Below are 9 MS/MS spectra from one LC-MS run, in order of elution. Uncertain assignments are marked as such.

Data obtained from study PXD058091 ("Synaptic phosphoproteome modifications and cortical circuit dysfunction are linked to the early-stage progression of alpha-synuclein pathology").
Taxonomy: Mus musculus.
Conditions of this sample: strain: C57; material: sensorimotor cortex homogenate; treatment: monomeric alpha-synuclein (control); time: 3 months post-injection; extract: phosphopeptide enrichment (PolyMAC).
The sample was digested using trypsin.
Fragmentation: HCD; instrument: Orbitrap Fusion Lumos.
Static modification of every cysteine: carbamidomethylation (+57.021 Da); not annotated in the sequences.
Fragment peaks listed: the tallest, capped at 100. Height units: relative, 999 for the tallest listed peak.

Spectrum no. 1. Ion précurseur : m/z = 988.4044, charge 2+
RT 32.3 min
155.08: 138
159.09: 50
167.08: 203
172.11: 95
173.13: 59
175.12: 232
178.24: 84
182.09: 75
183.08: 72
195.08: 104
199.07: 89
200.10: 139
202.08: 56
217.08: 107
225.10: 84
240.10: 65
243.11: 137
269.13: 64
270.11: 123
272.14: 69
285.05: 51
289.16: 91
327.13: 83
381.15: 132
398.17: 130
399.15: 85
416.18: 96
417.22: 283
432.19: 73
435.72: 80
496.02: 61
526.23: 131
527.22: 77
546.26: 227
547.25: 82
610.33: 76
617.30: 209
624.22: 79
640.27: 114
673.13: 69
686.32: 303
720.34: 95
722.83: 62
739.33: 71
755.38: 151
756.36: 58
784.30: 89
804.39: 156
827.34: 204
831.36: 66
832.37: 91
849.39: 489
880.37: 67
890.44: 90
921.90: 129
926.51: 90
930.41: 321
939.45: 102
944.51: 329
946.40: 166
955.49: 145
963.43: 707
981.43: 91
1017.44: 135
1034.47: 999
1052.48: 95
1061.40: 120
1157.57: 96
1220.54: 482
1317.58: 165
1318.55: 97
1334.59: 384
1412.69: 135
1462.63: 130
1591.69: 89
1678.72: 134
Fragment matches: 175.12 is y1 +R; 289.16 is y2 +N; 417.22 is y3 +Q; 546.26 is y4 +E; 617.30 is y5 +A; 784.30 is y6 +S[Phospho]; 1061.40 is y8 +NY; 200.10 is b2 +QA; 416.18 is b4 +SE; 272.14 is y2-NH3; 686.32 is y6-H3PO4; 849.39 is y7-H3PO4; 963.43 is y8-H3PO4; 1034.47 is y9-H3PO4; 1220.54 is y10-H3PO4; 1334.59 is y11-H3PO4; 1462.63 is y12-H3PO4; 1591.69 is y13-H3PO4; 1678.72 is y14-H3PO4; 182.09 is b2-H2O; 183.08 is b2-NH3; 269.13 is b3-H2O; 270.11 is b3-NH3; 398.17 is b4-H2O; 399.15 is b4-NH3; 526.23 is b5-H2O; 640.27 is b6-H2O; 827.34 is b7-NH3; 172.11 is a2; 199.07 is internal-SE-H2O; 217.08 is internal-SE; 243.11 is internal-QN; 159.09 is imm W
Best hit: QASEQNWANYS[Phospho]AEQNR (confidence 99%)
Cleavages seen: 9 of 15
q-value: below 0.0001

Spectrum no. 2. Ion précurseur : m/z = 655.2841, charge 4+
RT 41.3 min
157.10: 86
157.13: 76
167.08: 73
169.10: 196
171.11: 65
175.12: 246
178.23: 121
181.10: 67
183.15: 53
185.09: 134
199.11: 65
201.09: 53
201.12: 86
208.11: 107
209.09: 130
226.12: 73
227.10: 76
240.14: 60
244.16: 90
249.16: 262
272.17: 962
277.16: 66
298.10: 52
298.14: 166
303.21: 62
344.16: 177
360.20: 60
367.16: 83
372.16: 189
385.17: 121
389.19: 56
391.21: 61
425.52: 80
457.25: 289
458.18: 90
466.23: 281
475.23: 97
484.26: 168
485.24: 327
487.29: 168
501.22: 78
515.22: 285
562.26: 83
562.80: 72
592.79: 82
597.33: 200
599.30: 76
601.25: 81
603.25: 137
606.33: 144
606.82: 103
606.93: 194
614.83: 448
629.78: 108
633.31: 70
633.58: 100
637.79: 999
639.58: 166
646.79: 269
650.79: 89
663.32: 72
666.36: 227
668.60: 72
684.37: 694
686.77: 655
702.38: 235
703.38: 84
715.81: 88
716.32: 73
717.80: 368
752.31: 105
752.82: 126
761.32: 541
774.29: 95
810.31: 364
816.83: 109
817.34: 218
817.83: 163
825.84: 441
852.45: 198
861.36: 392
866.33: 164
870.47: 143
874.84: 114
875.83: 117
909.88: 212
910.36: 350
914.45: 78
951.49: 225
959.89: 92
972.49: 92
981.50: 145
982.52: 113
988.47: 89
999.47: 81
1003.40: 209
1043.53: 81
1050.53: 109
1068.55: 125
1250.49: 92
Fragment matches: 175.12 is y1 +R; 272.17 is y2 +P; 515.22 is y7++; 686.77 is y10++ +PMD; 458.18 is y10+++; 810.31 is y12++ +SC; 874.84 is y13++ +E; 910.36 is y14++ +A; 639.58 is y15+++ +P; 668.60 is y16+++ +S; 226.12 is b2 +QP; 389.19 is b3 +Y; 702.38 is b6 +LLS; 870.47 is b8 +PA; 501.22 is y4-H3PO4; 466.23 is y7-H3PO4++; 637.79 is y10-H3PO4++; 717.80 is y11-H3PO4++; 761.32 is y12-H3PO4++; 825.84 is y13-H3PO4++; 866.33 is y13-NH3++; 861.36 is y14-H3PO4++; 909.88 is y15-H3PO4++; 208.11 is b2-H2O; 209.09 is b2-NH3; 372.16 is b3-NH3; 484.26 is b4-H2O; 485.24 is b4-NH3; 597.33 is b5-H2O; 684.37 is b6-H2O; 852.45 is b8-H2O; 981.50 is b9-H2O; 1068.55 is b10-H2O; 650.79 is prec-H2O++++; 157.10 is internal-SP-CO; 167.08 is internal-SP-H2O; 169.10 is internal-PA; 185.09 is internal-SP; 201.09 is internal-AE; 201.12 is internal-LS; 249.16 is internal-YL-CO; 277.16 is internal-YL; 298.14 is internal-PAE; 385.17 is internal-SPAE; 487.29 is internal-PYLL
Best hit: QPYLLSPAESCPMDHHRCS[Phospho]PR (confidence 99%)
Cleavages seen: 11 of 20
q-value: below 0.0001

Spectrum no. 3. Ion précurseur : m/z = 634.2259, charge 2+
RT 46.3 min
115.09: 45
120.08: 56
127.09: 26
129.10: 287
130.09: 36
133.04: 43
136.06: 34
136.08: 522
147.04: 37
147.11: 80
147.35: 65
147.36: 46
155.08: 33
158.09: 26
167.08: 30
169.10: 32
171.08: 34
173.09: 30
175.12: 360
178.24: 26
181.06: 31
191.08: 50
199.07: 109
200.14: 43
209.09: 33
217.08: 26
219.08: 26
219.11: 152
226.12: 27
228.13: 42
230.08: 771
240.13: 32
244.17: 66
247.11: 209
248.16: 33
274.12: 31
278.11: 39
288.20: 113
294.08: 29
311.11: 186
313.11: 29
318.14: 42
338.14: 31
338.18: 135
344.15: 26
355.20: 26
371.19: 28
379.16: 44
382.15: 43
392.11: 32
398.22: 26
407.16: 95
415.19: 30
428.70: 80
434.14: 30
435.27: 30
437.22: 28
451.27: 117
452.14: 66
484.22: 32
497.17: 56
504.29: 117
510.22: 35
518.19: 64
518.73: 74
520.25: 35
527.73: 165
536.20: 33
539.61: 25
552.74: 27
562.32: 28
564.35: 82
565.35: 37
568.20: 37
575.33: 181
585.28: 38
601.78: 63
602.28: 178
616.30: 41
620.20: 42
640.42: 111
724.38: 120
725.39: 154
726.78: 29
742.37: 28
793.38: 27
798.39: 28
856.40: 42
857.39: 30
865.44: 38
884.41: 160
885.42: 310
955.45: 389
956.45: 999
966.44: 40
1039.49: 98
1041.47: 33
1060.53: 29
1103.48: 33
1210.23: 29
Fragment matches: 175.12 is y1 +R; 288.20 is y2 +L; 435.27 is y3 +F; 199.07 is b2 +[Gln->pyro-Glu]-QS; 158.09 is y1-NH3; 504.29 is y4-H3PO4; 575.33 is y5-H3PO4; 181.06 is b2-H2O; 497.17 is b5-H3PO4; 568.20 is b6-H3PO4; 171.08 is a2; 120.08 is imm F
Best hit: [Gln->pyro-Glu]-QSDS[Phospho]NAS[Phospho]FLR (confidence 80%); [Gln->pyro-Glu]-QS[Phospho]DSNAS[Phospho]FLR (confidence 5%)
The site of the modification is ambiguous.
Probably co-isolated: YM[Oxidation]ACCLLYR (2+, m/z 633.28): 311.11 is b2; 338.18 is y2; 382.15 is b3; 451.27 is y3; 564.35 is y4; 724.38 is y5; 884.41 is y6; 955.45 is y7

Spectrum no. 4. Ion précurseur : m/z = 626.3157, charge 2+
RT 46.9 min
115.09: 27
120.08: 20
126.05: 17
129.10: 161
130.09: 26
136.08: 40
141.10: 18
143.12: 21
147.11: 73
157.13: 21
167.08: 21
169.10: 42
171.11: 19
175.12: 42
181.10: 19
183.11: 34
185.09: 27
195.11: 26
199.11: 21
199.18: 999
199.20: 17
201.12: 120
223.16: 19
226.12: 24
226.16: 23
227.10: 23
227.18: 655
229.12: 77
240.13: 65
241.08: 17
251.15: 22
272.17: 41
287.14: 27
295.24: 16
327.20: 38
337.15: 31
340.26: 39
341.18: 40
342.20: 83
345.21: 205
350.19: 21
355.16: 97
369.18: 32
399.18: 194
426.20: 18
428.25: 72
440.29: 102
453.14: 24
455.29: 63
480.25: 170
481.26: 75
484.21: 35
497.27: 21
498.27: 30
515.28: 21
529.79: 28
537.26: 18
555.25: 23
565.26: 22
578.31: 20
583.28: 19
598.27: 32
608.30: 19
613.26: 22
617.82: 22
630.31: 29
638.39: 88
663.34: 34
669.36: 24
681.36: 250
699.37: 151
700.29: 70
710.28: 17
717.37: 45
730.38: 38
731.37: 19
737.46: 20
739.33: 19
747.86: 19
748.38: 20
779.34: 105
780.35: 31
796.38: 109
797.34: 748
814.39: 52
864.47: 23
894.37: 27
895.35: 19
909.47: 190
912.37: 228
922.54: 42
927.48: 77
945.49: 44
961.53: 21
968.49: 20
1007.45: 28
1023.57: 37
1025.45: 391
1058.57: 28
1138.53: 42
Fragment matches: 147.11 is y1 +K; 345.21 is y3 +PT; 613.26 is y5 +ST[Phospho]; 700.29 is y6 +S; 797.34 is y7 +P; 399.18 is y7++; 912.37 is y8 +D; 1025.45 is y9 +L; 1138.53 is y10 +L; 227.18 is b2 +LL; 340.26 is b3 +L; 455.29 is b4 +D; 129.10 is y1-H2O; 130.09 is y1-NH3; 327.20 is y3-H2O; 428.25 is y4-H3PO4; 515.28 is y5-H3PO4; 699.37 is y7-H3PO4; 779.34 is y7-H2O; 350.19 is y7-H3PO4++; 814.39 is y8-H3PO4; 894.37 is y8-H2O; 895.35 is y8-NH3; 927.48 is y9-H3PO4; 1007.45 is y9-H2O; 199.18 is a2; 167.08 is internal-PS-H2O; 171.11 is internal-PT-CO; 181.10 is internal-PT-H2O; 185.09 is internal-PS; 199.11 is internal-PT; 342.20 is internal-LLD; 453.14 is internal-PSST[Phospho]
Best hit: LLLDPSST[Phospho]PTK (confidence 90%); LLLDPSS[Phospho]TPTK (confidence 5%)
The site of the modification is ambiguous.
Cleavages seen: 8 of 10
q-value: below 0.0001
Probably co-isolated: DLTGQVPTPPVK (2+, m/z 626.35): 229.12 is b2; 440.29 is y4; 638.39 is y6; 737.46 is y7; 909.47 is b9; 922.54 is y9

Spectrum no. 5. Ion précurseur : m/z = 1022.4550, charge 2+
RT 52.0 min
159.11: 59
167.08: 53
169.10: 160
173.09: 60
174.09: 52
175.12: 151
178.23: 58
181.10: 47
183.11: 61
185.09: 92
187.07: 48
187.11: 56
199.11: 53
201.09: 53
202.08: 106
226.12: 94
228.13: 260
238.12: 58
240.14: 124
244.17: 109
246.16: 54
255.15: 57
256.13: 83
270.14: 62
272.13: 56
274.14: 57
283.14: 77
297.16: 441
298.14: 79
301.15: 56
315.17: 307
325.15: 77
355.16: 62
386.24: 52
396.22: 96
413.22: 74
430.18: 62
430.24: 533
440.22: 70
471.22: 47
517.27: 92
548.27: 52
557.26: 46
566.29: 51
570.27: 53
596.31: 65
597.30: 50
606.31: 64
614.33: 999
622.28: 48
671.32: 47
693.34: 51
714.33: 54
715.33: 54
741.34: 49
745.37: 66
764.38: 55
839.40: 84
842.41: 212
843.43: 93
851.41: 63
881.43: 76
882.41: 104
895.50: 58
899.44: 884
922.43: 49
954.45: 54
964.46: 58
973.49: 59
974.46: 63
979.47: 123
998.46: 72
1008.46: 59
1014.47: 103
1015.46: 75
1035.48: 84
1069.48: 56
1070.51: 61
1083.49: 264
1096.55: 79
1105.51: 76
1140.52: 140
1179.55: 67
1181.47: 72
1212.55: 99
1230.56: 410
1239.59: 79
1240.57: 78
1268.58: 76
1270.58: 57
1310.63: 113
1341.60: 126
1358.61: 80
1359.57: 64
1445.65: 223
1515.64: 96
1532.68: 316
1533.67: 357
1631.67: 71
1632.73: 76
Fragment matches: 175.12 is y1 +R; 246.16 is y2 +A; 430.24 is y4 +PS; 517.27 is y5 +S; 614.33 is y6 +P; 745.37 is y7 +M; 842.41 is y8 +P; 899.44 is y9 +G; 1014.47 is y10 +D; 1181.47 is y11 +S[Phospho]; 228.13 is b2 +IN; 315.17 is b3 +S; 413.22 is y4-NH3; 596.31 is y6-H2O; 597.30 is y6-NH3; 881.43 is y9-H2O; 882.41 is y9-NH3; 1083.49 is y11-H3PO4; 1230.56 is y12-H3PO4; 1358.61 is y13-H3PO4; 1445.65 is y14-H3PO4; 1532.68 is y15-H3PO4; 297.16 is b3-H2O; 298.14 is b3-NH3; 396.22 is b4-H2O; 159.11 is internal-SV-CO; 167.08 is internal-PS-H2O; 169.10 is internal-SV-H2O; 174.09 is internal-NS-CO; 185.09 is internal-PS; 187.11 is internal-SV; 202.08 is internal-NS; 238.12 is internal-PSA-H2O; 256.13 is internal-PSA; 272.13 is internal-SPS; 274.14 is internal-SVS; 283.14 is internal-NSV-H2O; 301.15 is internal-NSV; 440.22 is internal-PSPSA; 1533.67 is y15-H3PO4 iso1
Best hit: INSVSSQFS[Phospho]DGPMPSPSAR (confidence 90%)
Cleavages seen: 12 of 18
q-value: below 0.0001

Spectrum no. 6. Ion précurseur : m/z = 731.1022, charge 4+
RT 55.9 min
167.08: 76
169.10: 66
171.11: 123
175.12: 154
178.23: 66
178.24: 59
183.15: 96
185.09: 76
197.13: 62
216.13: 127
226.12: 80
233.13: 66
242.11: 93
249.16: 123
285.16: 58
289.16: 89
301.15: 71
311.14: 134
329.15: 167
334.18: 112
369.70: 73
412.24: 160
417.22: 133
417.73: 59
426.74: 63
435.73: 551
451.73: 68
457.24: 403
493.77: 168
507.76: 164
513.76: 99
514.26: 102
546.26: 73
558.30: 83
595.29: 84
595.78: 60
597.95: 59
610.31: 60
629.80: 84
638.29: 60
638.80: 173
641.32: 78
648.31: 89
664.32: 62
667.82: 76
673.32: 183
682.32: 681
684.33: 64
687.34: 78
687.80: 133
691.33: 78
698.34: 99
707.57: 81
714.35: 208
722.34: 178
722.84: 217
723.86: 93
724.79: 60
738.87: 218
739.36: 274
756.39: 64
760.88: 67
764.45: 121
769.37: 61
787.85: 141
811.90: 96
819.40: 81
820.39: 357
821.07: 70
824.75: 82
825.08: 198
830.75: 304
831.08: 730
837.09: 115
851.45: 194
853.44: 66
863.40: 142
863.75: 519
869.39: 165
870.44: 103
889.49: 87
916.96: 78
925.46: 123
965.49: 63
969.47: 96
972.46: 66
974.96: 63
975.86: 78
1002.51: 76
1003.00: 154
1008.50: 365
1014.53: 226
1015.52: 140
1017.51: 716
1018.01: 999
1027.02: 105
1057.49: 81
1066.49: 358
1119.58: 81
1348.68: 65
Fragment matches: 175.12 is y1 +R; 417.22 is y3 +QN; 546.26 is y4 +E; 870.44 is y7 +PAR; 435.73 is y7++; 687.80 is y11++; 787.85 is y13++ +IS; 869.39 is y14++ +Y; 1066.49 is y18++; 863.40 is y23+++; 171.11 is b2 +GL; 334.18 is b3 +Y; 756.39 is y6-NH3; 853.44 is y7-NH3; 513.76 is y9-H3PO4++; 595.29 is y10-H3PO4++; 638.80 is y11-H3PO4++; 682.32 is y12-H3PO4++; 738.87 is y13-H3PO4++; 820.39 is y14-H3PO4++; 925.46 is y16-H3PO4++; 1017.51 is y18-H3PO4++; 1057.49 is y18-H2O++; 242.11 is internal-PGS; 329.15 is internal-PGSS; 457.24 is internal-PGSSK; 558.30 is internal-PSPIY; 514.26 is y9-H3PO4++ iso1; 739.36 is y13-H3PO4++ iso1; 1018.01 is y18-H3PO4++ iso1
Best hit: GLYPGSSKPSPIYISSYSS[Phospho]PAREQNR (confidence 65%); GLYPGSSKPSPIYISSYS[Phospho]SPAREQNR (confidence 30%)
The site of the modification is ambiguous.

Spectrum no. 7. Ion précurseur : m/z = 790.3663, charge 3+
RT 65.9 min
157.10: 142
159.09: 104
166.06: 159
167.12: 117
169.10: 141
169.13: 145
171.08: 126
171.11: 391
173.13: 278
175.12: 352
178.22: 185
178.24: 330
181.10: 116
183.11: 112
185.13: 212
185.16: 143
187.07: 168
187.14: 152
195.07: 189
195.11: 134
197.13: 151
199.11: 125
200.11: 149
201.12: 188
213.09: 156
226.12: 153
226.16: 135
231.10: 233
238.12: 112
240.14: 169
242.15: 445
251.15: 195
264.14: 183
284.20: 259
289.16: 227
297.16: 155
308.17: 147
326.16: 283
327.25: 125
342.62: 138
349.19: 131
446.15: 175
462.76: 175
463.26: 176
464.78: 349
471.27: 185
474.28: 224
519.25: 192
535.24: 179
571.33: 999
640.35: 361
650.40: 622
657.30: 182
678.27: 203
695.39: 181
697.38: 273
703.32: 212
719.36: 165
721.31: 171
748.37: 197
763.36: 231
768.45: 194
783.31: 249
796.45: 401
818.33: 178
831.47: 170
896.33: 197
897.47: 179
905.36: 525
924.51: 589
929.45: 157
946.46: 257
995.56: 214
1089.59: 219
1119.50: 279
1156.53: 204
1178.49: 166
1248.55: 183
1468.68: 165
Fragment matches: 175.12 is y1 +R; 289.16 is y2 +N; 519.25 is y4 +TE; 721.31 is y6 +SD; 264.14 is b4++; 697.38 is b6 +IG; 349.19 is b6++; 796.45 is b7 +V; 924.51 is b8 +Q; 462.76 is b8++; 818.33 is y7-H2O; 905.36 is y8-H3PO4; 1119.50 is y10-H3PO4; 1248.55 is y11-H3PO4; 326.16 is b2-NH3; 768.45 is a7; 159.09 is imm W; 463.26 is b8++ iso1
Best hit: WRPSIGVQVETIS[Phospho]DSDTENR (confidence 85%); WRPSIGVQVETISDS[Phospho]DTENR (confidence 10%)
The site of the modification is ambiguous.
Cleavages seen: 8 of 19

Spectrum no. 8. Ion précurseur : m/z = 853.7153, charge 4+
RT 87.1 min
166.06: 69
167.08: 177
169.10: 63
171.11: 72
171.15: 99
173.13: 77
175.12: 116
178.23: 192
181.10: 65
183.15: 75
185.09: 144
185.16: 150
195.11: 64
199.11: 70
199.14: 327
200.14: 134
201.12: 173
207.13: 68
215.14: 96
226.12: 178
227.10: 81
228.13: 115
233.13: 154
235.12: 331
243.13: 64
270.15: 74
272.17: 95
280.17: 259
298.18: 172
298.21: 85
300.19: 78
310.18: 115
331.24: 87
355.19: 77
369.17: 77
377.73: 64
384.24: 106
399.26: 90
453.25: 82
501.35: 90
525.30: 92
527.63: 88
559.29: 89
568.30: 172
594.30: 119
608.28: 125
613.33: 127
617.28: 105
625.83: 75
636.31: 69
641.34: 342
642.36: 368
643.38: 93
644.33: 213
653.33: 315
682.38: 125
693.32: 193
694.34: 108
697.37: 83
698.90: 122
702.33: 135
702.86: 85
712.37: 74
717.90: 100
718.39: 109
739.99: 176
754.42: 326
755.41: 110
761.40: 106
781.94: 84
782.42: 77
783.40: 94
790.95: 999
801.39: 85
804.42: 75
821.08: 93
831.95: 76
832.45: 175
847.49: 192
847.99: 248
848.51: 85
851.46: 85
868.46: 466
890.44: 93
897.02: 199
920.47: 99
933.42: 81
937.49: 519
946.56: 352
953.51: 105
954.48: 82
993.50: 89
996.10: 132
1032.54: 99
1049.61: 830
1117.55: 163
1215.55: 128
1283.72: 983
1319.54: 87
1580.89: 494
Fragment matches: 331.24 is y3 +LAK; 501.35 is y5 +GL; 1049.61 is y10; 1283.72 is y12 +PH; 642.36 is y12++; 698.90 is y13++ +I; 1580.89 is y15 +PS; 790.95 is y15++; 527.63 is y15+++; 847.49 is y16++ +I; 897.02 is y17++ +V; 946.56 is y18++ +V; 996.10 is y19++ +V; 228.13 is b2 +NI; 384.24 is b3 +R; 641.34 is b5 +QE; 754.42 is b6 +I; 868.46 is b7 +N; 617.28 is b10++ +S[Phospho]PT; 201.12 is y2-NH3; 848.51 is y8-NH3; 781.94 is y15-H2O++; 937.49 is b8-H3PO4; 1215.55 is b10-H2O; 568.30 is b10-H3PO4++; 608.28 is b10-H2O++; 702.33 is b12-H2O++; 761.40 is b14-H3PO4++; 801.39 is b14-H2O++; 200.14 is a2; 167.08 is internal-PS-H2O; 171.11 is internal-GL; 171.15 is internal-VV-CO; 181.10 is internal-PT-H2O; 185.09 is internal-PS; 199.11 is internal-PT; 199.14 is internal-VV; 207.13 is internal-PH-CO; 215.14 is internal-EI-CO; 235.12 is internal-PH; 243.13 is internal-EI; 280.17 is internal-IPS-H2O; 298.18 is internal-IPS; 298.21 is internal-VVV; 300.19 is internal-TVV; 399.26 is internal-TVVV; 847.99 is y16++ iso1
Best hit: NIRQEINS[Phospho]PTSTVVVIPSIPHPSLNHGLLAK (confidence 95%)
Cleavages seen: 16 of 30
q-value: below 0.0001

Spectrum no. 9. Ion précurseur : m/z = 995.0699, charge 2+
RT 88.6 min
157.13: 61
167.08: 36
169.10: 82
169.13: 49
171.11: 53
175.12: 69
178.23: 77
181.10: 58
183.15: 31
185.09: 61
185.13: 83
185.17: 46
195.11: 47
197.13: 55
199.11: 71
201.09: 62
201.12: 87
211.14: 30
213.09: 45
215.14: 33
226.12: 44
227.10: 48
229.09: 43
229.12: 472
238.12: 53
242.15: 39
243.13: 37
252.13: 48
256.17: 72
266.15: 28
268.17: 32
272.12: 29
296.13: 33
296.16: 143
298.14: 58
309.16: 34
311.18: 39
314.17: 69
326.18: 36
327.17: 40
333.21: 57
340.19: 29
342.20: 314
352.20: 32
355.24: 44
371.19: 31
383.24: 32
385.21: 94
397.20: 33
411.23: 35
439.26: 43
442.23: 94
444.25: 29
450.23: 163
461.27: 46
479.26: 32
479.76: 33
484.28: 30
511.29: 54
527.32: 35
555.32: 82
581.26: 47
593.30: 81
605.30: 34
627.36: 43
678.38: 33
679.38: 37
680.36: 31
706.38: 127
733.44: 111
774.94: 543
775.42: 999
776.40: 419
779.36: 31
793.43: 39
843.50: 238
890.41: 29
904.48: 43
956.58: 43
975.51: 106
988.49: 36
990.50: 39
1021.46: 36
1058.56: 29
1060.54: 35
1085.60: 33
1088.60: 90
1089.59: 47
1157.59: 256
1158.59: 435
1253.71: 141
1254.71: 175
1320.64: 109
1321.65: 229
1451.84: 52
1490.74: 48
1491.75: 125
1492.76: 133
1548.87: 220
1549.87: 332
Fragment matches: 333.21 is y3 +SVK; 461.27 is y4 +Q; 843.50 is y8; 956.58 is y9 +I; 1253.71 is y12 +PAE; 627.36 is y12++; 1548.87 is y15 +PPT; 774.94 is y15++; 229.12 is b2 +VE; 342.20 is b3 +L; 444.25 is y4-NH3; 201.12 is a2; 296.16 is internal-PPT; 298.14 is internal-PAE; 314.17 is internal-AEI; 340.19 is internal-EIP; 411.23 is internal-PAEI; 439.26 is internal-ELVP; 511.29 is internal-PTAIQ; 593.30 is internal-PPTPAE; 1254.71 is y12 iso1; 1549.87 is y15 iso1
Best hit: VELVPPTPAEIPTAIQSVK (confidence 99%)
Cleavages seen: 8 of 18
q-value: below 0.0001
Probably co-isolated: AIAELGIYPAVDPLDSTSR (2+, m/z 994.52): 175.12 is y1; 185.13 is b2; 256.17 is b3; 385.21 is b4; 450.23 is y4; 555.32 is b6; 1157.59 is y11; 1320.64 is y12